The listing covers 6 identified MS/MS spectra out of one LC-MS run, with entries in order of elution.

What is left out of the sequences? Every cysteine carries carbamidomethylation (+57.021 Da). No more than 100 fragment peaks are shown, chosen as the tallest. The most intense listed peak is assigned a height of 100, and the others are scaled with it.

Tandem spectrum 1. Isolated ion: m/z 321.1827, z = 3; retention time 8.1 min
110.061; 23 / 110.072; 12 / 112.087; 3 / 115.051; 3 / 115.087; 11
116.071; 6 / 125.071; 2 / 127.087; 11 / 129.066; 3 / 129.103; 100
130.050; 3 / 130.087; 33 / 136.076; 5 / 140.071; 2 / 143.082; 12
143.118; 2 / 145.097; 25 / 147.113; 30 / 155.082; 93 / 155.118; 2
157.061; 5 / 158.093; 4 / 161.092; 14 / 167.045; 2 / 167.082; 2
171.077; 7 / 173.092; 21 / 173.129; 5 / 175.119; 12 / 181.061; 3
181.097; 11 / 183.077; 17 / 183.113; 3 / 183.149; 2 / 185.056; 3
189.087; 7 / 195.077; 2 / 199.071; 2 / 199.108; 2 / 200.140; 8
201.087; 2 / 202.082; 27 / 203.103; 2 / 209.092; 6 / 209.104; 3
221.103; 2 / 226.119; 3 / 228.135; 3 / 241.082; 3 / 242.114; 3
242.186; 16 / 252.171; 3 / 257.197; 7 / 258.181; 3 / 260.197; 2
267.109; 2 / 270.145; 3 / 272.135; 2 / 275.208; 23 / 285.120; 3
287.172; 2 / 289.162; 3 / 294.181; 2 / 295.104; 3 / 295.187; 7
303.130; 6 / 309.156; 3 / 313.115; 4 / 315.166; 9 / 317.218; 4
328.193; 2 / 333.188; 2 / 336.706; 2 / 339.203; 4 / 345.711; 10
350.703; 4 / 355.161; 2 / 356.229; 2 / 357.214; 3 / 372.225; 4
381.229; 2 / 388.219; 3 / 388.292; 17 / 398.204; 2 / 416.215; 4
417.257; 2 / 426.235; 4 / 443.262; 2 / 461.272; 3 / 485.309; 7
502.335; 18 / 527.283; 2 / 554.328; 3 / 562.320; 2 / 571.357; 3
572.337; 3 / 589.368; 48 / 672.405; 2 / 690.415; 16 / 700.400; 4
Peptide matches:
1. EAATSNLKK, 0.99
Elemental formula: C40H72N12O15
Theoretical neutral mass: 960.5240 Da
Protein: Serine/threonine-protein phosphatase 2A 65 kDa regulatory subunit A alpha isoform (Ppp2r1a, Q76MZ3)
Observed mass: 960.526 Da
Order taken from the database: E1-A2
Peaks accounted for: 147.113 y(1) | 275.208 y(2) | 388.292 y(3) | 502.335 y(4) | 589.368 y(5) | 295.187 y(5)²⁺ | 690.415 y(6) | 345.711 y(6)²⁺ | 381.229 y(7)²⁺ | 201.087 b(2) | 129.103 y(1)-H2O | 130.087 y(1)-NH3 | 257.197 y(2)-H2O | 258.181 y(2)-NH3 | 485.309 y(4)-NH3 | 571.357 y(5)-H2O | 572.337 y(5)-NH3 | 672.405 y(6)-H2O | 336.706 y(6)-H2O²⁺ | 372.225 y(7)-H2O²⁺ | 183.077 b(2)-H2O | 355.161 b(4)-H2O | 173.092 a(2) | 285.120 int(TSN-H2O) | 303.130 int(TSN) | 315.166 int(SNL) | 356.229 int(NLK) | 416.215 int(TSNL) | 443.262 int(SNLK)

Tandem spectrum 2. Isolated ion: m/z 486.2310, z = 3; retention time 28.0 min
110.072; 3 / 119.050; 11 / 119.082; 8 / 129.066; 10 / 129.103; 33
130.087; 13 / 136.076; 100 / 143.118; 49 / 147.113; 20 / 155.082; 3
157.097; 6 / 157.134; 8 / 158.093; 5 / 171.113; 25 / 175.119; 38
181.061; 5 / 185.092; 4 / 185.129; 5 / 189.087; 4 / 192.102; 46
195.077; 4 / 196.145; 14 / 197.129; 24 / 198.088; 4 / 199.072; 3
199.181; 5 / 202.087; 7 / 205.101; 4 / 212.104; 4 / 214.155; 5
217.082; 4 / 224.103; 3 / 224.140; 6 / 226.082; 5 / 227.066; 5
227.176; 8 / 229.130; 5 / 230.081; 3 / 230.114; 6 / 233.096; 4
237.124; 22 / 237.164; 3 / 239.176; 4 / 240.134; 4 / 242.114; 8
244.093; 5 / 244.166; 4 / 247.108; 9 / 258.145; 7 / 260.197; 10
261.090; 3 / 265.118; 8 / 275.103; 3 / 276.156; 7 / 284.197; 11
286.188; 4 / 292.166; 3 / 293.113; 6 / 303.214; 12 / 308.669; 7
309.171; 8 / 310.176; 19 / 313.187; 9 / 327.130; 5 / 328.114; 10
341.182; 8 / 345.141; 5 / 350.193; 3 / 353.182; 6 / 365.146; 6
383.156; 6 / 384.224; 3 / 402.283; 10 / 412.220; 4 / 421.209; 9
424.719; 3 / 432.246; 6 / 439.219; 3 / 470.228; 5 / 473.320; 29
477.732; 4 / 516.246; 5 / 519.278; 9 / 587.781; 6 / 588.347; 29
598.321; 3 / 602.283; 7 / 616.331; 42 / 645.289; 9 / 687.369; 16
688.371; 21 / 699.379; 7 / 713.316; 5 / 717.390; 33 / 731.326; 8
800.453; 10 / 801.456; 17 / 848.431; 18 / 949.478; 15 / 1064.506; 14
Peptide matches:
1. YTQDTMEDAVKR, 0.99
Elemental formula: C60H97N17O23S
Theoretical neutral mass: 1455.6664 Da
Protein: von Willebrand factor A domain-containing protein 5A (Vwa5a, Q99KC8)
Observed mass: 1455.671 Da
Order taken from the database: Y1-T2
Peaks accounted for: 175.119 y(1) | 303.214 y(2) | 402.283 y(3) | 473.320 y(4) | 237.164 y(4)²⁺ | 588.347 y(5) | 717.390 y(6) | 848.431 y(7) | 424.719 y(7)²⁺ | 949.478 y(8) | 1064.506 y(9) | 265.118 b(2) | 158.093 y(1)-NH3 | 286.188 y(2)-NH3 | 699.379 y(6)-H2O | 350.193 y(6)-H2O²⁺ | 587.781 y(10)-H2O²⁺ | 247.108 b(2)-H2O | 237.124 a(2) | 327.130 int(TQD-H2O) | 345.141 int(TQD) | 136.076 imm Y
Likely co-fragmented peptide: AVIAPSGVEK [z=2] - 147.113 y(1) | 171.113 b(2) | 276.156 y(2) | 284.197 b(3) | 432.246 y(4) | 519.278 y(5) | 616.331 y(6) | 687.369 y(7) | 800.453 y(8)

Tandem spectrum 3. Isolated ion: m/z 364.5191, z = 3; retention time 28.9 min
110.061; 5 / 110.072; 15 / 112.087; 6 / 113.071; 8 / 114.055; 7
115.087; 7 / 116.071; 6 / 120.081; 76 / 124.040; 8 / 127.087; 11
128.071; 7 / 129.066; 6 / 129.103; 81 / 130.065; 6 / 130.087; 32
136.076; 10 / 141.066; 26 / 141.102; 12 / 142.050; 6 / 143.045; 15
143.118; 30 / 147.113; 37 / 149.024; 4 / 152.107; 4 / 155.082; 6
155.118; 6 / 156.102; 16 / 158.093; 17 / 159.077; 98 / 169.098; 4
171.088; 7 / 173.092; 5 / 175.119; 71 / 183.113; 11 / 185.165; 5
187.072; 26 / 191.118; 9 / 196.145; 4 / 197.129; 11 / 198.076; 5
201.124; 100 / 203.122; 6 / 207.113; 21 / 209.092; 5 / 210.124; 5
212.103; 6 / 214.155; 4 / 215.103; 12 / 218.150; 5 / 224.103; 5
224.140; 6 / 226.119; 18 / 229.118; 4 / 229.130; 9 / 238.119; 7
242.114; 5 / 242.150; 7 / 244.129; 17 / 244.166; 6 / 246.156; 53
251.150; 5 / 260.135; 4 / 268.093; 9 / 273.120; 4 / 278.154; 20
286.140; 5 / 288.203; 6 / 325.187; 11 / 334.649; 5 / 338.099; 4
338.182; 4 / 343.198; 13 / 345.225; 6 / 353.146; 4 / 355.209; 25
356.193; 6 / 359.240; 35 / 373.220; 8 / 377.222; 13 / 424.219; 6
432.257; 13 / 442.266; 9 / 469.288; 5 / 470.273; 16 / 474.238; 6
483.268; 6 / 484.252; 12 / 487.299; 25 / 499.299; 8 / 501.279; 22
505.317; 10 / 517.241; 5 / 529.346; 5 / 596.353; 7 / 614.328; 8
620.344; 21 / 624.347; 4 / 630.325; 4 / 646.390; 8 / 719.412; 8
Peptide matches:
1. DADAVDKVMK, 0.99
Elemental formula: C45H78N12O17S
Theoretical neutral mass: 1090.5329 Da
Protein: Protein S100-A1 (S100a1, P56565)
Observed mass: 1090.535 Da
Order taken from the database: D1-A2, D3-A4
Peaks accounted for: 147.113 y(1) | 278.154 y(2) | 377.222 y(3) | 505.317 y(4) | 620.344 y(5) | 719.412 y(6) | 187.072 b(2) | 129.103 y(1)-H2O | 130.087 y(1)-NH3 | 159.077 a(2)

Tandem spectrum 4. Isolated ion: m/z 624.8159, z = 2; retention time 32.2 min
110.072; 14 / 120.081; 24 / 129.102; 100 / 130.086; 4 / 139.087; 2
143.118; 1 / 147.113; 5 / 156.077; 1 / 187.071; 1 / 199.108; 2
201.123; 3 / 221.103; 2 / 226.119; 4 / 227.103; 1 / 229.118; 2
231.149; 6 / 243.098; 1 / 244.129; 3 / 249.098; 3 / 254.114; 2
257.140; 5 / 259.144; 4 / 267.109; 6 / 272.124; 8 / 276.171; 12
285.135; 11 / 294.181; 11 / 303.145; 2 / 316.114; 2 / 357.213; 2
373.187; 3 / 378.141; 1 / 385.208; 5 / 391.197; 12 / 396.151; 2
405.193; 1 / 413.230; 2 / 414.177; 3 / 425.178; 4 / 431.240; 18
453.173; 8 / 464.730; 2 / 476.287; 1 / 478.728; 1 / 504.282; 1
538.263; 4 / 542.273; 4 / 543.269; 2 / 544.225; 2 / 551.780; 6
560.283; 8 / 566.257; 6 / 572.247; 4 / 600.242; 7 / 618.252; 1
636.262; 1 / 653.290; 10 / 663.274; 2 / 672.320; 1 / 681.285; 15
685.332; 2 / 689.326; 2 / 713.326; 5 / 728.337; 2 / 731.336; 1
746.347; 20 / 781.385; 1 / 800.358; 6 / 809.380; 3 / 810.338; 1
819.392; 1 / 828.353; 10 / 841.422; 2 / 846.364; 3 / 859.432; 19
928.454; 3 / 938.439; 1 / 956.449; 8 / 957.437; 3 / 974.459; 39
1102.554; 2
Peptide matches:
1. KM[+15.9949]QREHEFK, 0.90
Elemental formula: C53H85N17O16S
Theoretical neutral mass: 1247.6081 Da
Protein: Uncharacterized protein C4orf54 homolog (E0CYV9)
Observed mass: 1247.617 Da
Order taken from the database: K1-E5, H6-E7
Peaks accounted for: 147.113 y(1) | 294.181 y(2) | 560.283 y(4) | 689.326 b(5) | 129.102 y(1)-H2O | 130.086 y(1)-NH3 | 276.171 y(2)-H2O | 542.273 y(4)-H2O | 956.449 y(7)-NH3 | 478.728 y(7)-NH3²⁺ | 543.269 b(4)-NH3 | 672.320 b(5)-NH3 | 809.380 b(6)-NH3 | 405.193 b(6)-NH3²⁺ | 110.072 imm H | 120.081 imm F

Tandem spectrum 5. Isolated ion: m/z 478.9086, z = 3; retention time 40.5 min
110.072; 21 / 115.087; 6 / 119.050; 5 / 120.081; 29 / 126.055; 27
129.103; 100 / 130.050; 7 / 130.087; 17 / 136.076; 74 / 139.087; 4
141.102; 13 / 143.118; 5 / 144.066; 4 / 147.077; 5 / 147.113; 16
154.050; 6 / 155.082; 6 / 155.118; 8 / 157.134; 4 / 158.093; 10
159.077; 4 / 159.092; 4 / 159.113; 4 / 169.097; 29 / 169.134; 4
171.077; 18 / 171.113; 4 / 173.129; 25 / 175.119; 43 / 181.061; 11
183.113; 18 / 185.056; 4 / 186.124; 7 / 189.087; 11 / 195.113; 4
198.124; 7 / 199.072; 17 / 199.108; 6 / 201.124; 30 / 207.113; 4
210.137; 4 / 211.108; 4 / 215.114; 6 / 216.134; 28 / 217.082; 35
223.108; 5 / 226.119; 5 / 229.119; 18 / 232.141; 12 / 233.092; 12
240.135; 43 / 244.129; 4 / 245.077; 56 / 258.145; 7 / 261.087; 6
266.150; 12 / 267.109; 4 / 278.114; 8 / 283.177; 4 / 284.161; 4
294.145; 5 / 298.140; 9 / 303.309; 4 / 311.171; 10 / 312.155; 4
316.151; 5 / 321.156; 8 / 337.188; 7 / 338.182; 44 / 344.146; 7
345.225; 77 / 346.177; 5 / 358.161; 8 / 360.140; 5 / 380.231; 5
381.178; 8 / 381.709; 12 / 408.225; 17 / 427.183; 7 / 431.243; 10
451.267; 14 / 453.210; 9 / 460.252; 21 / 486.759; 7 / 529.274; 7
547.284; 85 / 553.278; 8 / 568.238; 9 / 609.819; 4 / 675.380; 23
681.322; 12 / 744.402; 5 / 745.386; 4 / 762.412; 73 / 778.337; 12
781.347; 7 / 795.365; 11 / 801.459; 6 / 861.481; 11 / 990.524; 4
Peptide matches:
1. ESLDEVSKSDLGR, 0.99
Elemental formula: C58H99N17O25
Theoretical neutral mass: 1433.6998 Da
Protein: Mitochondrial import inner membrane translocase subunit TIM44 (Timm44, O35857)
Observed mass: 1433.704 Da
Order taken from the database: E1-S2
Peaks accounted for: 175.119 y(1) | 232.141 y(2) | 345.225 y(3) | 460.252 y(4) | 547.284 y(5) | 675.380 y(6) | 762.412 y(7) | 381.709 y(7)²⁺ | 861.481 y(8) | 431.243 y(8)²⁺ | 990.524 y(9) | 553.278 y(10)²⁺ | 609.819 y(11)²⁺ | 217.082 b(2) | 158.093 y(1)-NH3 | 215.114 y(2)-NH3 | 529.274 y(5)-H2O | 744.402 y(7)-H2O | 745.386 y(7)-NH3 | 486.759 y(9)-H2O²⁺ | 199.072 b(2)-H2O | 312.155 b(3)-H2O | 427.183 b(4)-H2O | 189.087 a(2) | 298.140 int(SLD-H2O) | 316.151 int(SLD) | 344.146 int(DEV) | 358.161 int(LDE)
Likely co-fragmented peptide: YNLDDYR [z=2] - 278.114 b(2) | 338.182 y(2) | 453.210 y(3) | 568.238 y(4) | 681.322 y(5) | 795.365 y(6)

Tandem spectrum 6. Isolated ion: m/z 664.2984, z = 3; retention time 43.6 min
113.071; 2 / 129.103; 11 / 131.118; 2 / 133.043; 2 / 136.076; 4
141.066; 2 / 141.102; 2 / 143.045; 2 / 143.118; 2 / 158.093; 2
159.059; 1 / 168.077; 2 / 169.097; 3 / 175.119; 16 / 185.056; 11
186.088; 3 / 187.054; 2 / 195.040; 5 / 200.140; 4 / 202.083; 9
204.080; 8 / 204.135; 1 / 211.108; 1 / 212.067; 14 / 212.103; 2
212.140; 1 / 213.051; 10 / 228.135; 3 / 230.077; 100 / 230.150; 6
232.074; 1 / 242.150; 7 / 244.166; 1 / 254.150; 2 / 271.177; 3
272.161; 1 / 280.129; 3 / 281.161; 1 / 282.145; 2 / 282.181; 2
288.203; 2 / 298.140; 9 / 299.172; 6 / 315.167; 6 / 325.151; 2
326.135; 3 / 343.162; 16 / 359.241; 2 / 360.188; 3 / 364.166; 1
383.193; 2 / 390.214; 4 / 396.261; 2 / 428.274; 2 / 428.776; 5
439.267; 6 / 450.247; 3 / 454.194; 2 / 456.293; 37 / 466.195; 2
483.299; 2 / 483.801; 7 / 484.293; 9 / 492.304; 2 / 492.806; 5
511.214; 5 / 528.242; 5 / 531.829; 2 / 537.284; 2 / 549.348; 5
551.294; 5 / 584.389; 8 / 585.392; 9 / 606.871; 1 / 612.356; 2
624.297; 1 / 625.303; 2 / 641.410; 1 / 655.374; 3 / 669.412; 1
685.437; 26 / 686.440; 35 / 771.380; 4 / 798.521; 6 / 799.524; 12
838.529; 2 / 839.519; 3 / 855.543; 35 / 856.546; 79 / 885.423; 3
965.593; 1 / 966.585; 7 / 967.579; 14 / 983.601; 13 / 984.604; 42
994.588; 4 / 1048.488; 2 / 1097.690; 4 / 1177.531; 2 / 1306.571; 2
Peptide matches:
1. CAPNNKEEYNGYTGAFR, 0.90
Elemental formula: C85H123N25O29S
Theoretical neutral mass: 1989.8639 Da
Observed mass: 1989.873 Da
Order taken from the database: C1-A2, P3-K6, G11-Y12, G14-F16
Peaks accounted for: 175.119 y(1) | 450.247 y(4) | 551.294 y(5) | 771.380 y(7) | 885.423 y(8) | 1048.488 y(9) | 1177.531 y(10) | 1306.571 y(11) | 232.074 b(2) | 343.162 b(6)²⁺ | 158.093 y(1)-NH3 | 133.043 a(1) | 204.080 a(2) | 136.076 imm Y

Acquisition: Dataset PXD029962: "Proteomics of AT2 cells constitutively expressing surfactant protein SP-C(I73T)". Species sampled: Mus musculus. Sample details: strain: C57BL/6J; material: isolated lung alveolar type 2 cells; genotype: Sftpc I73T knock-in with Emc3 deletion in AT2 cells (I73T/CreERT;Emc3 flox/flox). The proteins underwent trypsin digestion. Instrument: Q Exactive HF, HCD.